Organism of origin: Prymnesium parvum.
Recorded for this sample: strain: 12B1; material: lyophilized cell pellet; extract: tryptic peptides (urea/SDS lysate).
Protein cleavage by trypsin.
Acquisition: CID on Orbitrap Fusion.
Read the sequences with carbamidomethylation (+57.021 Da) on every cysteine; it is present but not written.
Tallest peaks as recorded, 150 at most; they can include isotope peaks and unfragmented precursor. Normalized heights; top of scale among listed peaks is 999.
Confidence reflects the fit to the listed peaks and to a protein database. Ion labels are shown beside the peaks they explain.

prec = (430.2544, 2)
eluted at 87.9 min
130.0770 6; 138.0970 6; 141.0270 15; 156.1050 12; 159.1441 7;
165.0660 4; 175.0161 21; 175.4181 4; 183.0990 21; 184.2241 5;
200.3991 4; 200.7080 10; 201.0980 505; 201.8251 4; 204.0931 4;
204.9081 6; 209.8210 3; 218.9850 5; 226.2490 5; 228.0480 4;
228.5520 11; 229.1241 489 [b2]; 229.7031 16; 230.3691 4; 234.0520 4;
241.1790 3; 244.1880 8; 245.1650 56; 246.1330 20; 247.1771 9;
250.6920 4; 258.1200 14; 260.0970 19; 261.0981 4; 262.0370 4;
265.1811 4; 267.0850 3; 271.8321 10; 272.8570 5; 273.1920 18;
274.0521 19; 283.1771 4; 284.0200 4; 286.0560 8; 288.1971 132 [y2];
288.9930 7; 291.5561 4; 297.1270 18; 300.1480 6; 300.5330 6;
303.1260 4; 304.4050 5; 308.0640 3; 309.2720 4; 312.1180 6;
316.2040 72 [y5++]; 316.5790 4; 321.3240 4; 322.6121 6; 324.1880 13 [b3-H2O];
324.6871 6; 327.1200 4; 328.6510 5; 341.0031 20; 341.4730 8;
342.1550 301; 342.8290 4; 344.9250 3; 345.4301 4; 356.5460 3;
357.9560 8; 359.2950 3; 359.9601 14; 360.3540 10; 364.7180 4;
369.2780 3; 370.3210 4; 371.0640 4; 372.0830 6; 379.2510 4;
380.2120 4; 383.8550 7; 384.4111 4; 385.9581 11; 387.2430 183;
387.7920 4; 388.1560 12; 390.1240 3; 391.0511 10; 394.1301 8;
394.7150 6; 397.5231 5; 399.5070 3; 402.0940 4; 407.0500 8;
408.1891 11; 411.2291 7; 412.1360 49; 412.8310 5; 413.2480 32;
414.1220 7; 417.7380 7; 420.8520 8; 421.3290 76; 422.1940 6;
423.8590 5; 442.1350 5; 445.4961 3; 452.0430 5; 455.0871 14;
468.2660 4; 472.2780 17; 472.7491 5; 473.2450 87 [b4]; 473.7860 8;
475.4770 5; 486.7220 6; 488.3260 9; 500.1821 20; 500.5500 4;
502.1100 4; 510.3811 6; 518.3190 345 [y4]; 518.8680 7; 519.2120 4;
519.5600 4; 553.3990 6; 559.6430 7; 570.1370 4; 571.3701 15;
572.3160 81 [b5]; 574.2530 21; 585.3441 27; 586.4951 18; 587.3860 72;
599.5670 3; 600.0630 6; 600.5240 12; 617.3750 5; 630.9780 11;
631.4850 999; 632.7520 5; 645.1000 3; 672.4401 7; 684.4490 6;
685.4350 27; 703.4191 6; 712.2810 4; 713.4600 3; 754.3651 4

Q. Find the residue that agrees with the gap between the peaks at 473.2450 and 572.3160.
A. A gap of 99.0710 fits valine (V), residue mass 99.0684.

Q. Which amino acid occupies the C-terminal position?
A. Arginine, i.e. R.

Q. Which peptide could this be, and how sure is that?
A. DILMVIR
Estimated probability: 98%
Alternatives: none

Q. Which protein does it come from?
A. ACT domain-containing protein (AB1Y20_003357, A0AB34JAN3), residues 164 to 170.